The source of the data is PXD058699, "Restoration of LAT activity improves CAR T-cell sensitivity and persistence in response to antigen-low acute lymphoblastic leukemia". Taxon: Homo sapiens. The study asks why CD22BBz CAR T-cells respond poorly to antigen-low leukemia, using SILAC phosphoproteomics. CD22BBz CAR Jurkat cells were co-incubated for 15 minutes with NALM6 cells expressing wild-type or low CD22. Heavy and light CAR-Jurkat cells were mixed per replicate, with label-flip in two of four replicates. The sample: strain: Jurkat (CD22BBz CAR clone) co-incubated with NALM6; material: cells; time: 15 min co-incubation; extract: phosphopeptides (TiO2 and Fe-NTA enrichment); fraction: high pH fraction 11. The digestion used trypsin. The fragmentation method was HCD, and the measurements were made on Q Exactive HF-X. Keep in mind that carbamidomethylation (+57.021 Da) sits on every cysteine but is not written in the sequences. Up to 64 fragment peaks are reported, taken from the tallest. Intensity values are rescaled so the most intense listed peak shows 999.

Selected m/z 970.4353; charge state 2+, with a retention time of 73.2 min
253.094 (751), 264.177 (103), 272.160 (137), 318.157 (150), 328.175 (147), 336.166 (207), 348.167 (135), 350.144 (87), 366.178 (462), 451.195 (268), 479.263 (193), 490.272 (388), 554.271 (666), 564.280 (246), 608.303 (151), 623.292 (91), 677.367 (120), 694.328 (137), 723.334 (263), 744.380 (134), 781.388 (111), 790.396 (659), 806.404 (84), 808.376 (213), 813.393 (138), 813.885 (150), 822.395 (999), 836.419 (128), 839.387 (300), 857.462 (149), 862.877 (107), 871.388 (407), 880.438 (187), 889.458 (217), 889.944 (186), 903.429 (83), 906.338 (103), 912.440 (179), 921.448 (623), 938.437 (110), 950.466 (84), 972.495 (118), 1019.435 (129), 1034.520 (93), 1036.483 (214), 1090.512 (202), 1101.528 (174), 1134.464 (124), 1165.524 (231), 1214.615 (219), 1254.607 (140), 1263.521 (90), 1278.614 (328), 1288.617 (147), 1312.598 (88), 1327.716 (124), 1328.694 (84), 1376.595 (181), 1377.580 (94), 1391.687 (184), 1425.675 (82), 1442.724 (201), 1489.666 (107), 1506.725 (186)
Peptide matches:
  TPHDILEDINAS(ph)PEM(ox)R(+6) - 99%
Mods: phosphorylation on S12, oxidation on M15 and a heavy SILAC label on R16
Elemental formula: C71[13C]6H125N22O32PS
Calculated mass: 1938.8490 Da
Precursor error: +3.6 ppm
Bond coverage: 10 of 15
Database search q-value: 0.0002
Precursor neutral mass: 1938.856 Da
Residues whose order the peaks leave open: T1-P2, N10-S12, P13-E14, M15-R16
Marked peaks: int HD 253.094, y2-CH4SO 264.177, b3-H2O 318.157, y2 328.175, b3 336.166, int PHD 350.144, int HDI 366.178, b4 451.195, int HDIL 479.263, y4-CH4SO 490.272, y4 554.271, b5 564.280, y5-H3PO4 623.292, b6 677.367, y6-H3PO4 694.328, b7 806.404, y7-H3PO4 808.376, y14-H3PO4 2+ 822.395, y14-CH4SO 2+ 839.387, y14-NH3 2+ 862.877, y14 2+ 871.388, b8-H2O 903.429, y7 906.338, b8 921.448, precursor-CH4SO 2+ 938.437, y8 1019.435, b9 1034.520, y9-H3PO4 1036.483, y9 1134.464, y10-H3PO4 1165.524, y10 1263.521, y11-H3PO4 1278.614, b12-H3PO4 1288.617, y11-CH4SO 1312.598, y11 1376.595, y12-H3PO4 1391.687, y12-CH4SO 1425.675, y12 1489.666, y13-H3PO4 1506.725